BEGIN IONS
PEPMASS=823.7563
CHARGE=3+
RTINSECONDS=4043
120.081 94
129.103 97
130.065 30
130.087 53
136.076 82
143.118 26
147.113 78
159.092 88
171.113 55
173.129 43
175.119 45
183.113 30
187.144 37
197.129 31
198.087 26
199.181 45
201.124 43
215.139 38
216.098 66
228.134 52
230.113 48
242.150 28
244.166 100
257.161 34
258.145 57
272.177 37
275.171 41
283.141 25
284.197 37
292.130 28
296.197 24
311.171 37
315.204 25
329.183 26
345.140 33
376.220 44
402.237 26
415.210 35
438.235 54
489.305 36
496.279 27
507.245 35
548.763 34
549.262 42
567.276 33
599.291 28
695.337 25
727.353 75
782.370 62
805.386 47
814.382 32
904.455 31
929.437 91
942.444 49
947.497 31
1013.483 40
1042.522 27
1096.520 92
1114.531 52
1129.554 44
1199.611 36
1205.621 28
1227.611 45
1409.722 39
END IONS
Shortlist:
- (-17.03)-QRFPSQSQATLLSIFSQEYQK (confidence 99%)
Modifications: cyclisation to pyroglutamate on the N-terminus
Monoisotopic mass: 2468.2336 Da
Error: +5.5 ppm
Matched intensity: 65%
Backbone bonds with an ion: 17 of 20
Species: Homo sapiens
Ion assignments:
120.08,immonium F
129.10,y1-H2O
130.09,y1-NH3
136.08,immonium Y
147.11,y1
173.13,LS-CO internal
183.11,LS-H2O internal
187.14,TL-CO internal
197.13,TL-H2O internal
198.09,SQ-H2O internal
201.12,LS internal
215.14,TL internal
216.10,SQ internal
257.16,y2-H2O
258.15,y2-NH3
275.17,y2
292.13,YQ internal
345.14,SQE internal
415.21,b3
438.24,y3
507.25,b9++
548.76,b10-H2O++
549.26,y4-H2O
567.28,y4
599.29,b5
695.34,y5
727.35,b6
782.37,y6
814.38,b7
929.44,y7
942.44,b8
1013.48,b9
1042.52,y8
1096.52,b10-H2O
1114.53,b10
1129.55,y9
1199.61,a11
1227.61,b11
1409.72,b13-H2O

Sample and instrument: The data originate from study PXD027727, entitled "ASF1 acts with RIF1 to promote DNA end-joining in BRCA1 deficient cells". Sample: Homo sapiens. Sample conditions: strain: HEK293T; material: cells; genotype: overexpression of SFB-tagged ASF1A; treatment: bait: SFB-ASF1A; extract: tandem affinity purification. The proteins had been digested by trypsin. Run on Q Exactive HF, fragmented with HCD.